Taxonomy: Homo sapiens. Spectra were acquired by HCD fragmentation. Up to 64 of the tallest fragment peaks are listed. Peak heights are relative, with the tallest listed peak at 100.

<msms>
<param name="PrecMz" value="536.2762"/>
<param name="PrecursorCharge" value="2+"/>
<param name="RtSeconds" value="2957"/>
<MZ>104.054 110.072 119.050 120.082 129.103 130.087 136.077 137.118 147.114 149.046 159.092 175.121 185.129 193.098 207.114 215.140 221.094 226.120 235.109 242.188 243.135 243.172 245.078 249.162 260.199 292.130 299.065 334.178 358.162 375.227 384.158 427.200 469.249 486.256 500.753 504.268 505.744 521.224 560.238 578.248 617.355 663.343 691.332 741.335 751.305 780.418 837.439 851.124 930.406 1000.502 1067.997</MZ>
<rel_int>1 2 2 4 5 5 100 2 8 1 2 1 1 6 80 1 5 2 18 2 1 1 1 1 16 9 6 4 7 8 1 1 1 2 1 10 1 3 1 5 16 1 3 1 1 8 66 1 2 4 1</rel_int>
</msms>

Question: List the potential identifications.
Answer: AYGYIEDLK - 0.99

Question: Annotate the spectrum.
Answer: y1-H2O (129.103); y1-NH3 (130.087); imm. Y (136.077); y1 (147.114); internal YG-CO (193.098); a2 (207.114); internal IE-CO (215.140); internal YG (221.094); b2 (235.109); y2-H2O (242.188); internal IE (243.135); y2-NH3 (243.172); internal ED (245.078); y2 (260.199); b3 (292.130); internal GYI (334.178); internal IED (358.162); y3 (375.227); internal YGY (384.158); y4-H2O (486.256); y8^2 (500.753); y4 (504.268); internal YIED (521.224); y5 (617.355); y6 (780.418); y7 (837.439); y8 (1000.502)